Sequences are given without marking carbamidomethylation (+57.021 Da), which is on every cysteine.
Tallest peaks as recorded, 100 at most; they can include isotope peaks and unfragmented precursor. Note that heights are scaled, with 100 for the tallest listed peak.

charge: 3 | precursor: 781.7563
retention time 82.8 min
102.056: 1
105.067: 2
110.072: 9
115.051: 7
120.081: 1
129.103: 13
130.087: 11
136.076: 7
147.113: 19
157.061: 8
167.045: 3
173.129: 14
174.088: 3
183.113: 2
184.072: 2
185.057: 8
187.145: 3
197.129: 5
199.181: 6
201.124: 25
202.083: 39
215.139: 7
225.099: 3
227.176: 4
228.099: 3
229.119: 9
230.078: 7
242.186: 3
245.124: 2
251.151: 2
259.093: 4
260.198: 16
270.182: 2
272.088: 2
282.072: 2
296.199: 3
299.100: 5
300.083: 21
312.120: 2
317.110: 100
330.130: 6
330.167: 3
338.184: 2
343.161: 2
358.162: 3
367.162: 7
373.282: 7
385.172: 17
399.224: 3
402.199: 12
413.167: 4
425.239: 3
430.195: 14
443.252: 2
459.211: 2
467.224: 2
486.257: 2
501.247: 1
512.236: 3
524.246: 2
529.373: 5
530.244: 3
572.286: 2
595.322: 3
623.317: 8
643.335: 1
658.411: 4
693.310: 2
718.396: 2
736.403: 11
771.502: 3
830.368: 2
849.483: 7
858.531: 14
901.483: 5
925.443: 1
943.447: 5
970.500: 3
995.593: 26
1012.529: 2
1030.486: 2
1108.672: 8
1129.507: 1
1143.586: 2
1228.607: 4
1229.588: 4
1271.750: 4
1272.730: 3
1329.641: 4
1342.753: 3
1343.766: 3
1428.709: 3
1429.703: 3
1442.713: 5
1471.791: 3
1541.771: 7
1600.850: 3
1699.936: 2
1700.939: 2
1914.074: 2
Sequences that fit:
#1 SNDIITVEEAYLHSIEGVIIK | confident, 99%
Theoretical neutral mass: 2342.2369 Da
Intensity explained: 74%
Bond coverage: 15 of 20
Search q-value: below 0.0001
Neutral mass: 2342.247 Da
Residues the ladder does not order: S1-N2, I5-T6, E8-A10, G17-V18
Fragment matches: 317.110 is b3; 202.083 is b2; 995.593 is y9; 201.124 is internal TV; 300.083 is b3-NH3; 147.113 is y1; 260.198 is y2; 173.129 is internal TV-CO; 858.531 is y8; 430.195 is b4; 129.103 is y1-H2O; 402.199 is a4; 130.087 is y1-NH3; 110.072 is imm(H); 229.119 is internal DI; 185.057 is b2-NH3; 1108.672 is y10; 373.282 is y3; 230.078 is internal ND; 136.076 is imm(Y); 215.139 is internal IT; 199.181 is internal II-CO; 330.130 is internal EEA; 197.129 is internal IT-H2O; 299.100 is b3-H2O; 529.373 is y5; 658.411 is y6; 1271.750 is y11; 413.167 is b4-NH3; 259.093 is internal EE; 227.176 is internal II; 330.167 is internal TVE; 174.088 is a2; 1600.850 is y14; 771.502 is y7; 242.186 is y2-H2O; 187.145 is y3^2+; 358.162 is internal VEE; 225.099 is internal HS; 399.224 is internal IEGV; 312.120 is internal EEA-H2O; 459.211 is internal TVEE; 1699.936 is y15; 184.072 is b2-H2O; 338.184 is internal LHS; 467.224 is internal HSIE; 270.182 is internal GVI; 251.151 is internal LH; 1700.939 is y15 iso1; 1914.074 is y17; 443.252 is internal DIIT; 343.161 is internal NDI; 183.113 is internal TV-H2O; 501.247 is internal YLHS; 102.056 is imm(E)

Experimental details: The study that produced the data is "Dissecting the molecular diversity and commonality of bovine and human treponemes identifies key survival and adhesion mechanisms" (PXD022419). Sample conditions: material: cell pellet. The digesting enzyme was trypsin. What were the spectra measured on? Q Exactive.